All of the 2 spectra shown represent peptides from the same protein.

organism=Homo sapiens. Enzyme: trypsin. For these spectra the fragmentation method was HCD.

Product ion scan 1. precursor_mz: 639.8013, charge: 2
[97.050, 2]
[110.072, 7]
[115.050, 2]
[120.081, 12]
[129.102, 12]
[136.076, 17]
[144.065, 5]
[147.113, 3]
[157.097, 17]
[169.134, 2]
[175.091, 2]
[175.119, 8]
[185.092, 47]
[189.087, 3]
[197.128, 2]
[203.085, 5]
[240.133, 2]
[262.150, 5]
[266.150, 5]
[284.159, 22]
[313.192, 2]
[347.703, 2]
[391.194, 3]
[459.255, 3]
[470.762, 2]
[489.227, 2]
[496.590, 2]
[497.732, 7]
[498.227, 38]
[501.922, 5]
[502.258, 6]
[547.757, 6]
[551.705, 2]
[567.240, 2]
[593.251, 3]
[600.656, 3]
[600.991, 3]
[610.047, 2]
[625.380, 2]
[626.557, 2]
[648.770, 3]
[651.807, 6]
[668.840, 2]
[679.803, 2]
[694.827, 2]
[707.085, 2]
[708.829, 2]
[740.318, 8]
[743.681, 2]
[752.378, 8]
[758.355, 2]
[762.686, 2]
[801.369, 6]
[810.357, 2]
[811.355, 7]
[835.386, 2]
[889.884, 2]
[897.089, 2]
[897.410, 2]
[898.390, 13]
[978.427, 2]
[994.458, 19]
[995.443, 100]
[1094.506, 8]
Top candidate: SPVPSAFSDQ(+0.98)SR
Confidence: confident
Annotated peaks: 995.443 y9, 185.092 b2, 498.227 y9++, 284.159 b3, 157.097 a2, 898.390 y8, 120.081 imm F, 175.119 y1, 1094.506 y10, 740.318 y6, 811.355 y7, 547.757 y10++, 266.150 b3-H2O, 262.150 y2, 391.194 y3, 593.251 y5, 197.128 PV internal, 169.134 PV-CO internal

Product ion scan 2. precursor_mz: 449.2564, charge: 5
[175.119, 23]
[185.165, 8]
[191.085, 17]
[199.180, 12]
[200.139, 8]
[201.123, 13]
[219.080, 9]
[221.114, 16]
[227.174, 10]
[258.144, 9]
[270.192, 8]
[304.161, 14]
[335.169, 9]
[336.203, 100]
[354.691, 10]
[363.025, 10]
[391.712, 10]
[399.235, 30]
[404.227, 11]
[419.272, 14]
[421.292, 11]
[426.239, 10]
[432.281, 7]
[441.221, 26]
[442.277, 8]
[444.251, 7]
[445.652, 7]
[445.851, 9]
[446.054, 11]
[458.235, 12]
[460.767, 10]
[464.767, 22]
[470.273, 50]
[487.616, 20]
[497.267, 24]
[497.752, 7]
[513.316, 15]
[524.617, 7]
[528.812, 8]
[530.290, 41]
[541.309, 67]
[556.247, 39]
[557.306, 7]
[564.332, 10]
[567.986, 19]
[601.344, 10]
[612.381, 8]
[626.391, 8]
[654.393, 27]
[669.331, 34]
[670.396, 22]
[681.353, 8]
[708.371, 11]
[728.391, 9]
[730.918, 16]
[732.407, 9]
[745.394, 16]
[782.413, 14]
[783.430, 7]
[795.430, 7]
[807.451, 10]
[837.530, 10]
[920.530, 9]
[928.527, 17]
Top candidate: RLEAALVKRPNPDILDHER
Confidence: confident
Annotated peaks: 541.309 b5, 470.273 b4, 530.290 y13+++, 556.247 y4, 669.331 y5, 399.235 b3, 654.393 b6, 441.221 y3, 497.267 y12+++, 175.119 y1, 487.616 b13+++, 567.986 y14+++, 730.918 b13++, 221.114 y3++, 745.394 y12++, 513.316 a5, 304.161 y2, 782.413 y6, 199.180 IL-CO internal, 446.054 precursor-NH3^5 isotope, 391.712 y6++, 227.174 IL internal, 601.344 b16+++, 335.169 y5++, 445.851 precursor-NH3^5, 270.192 b2, 681.353 y11++, 442.277 a4, 445.652 precursor-H2O^5, 497.752 y8++, 432.281 b8-H2O++

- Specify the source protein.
  Serine/arginine repetitive matrix protein 2 (SRRM2, Q9UQ35).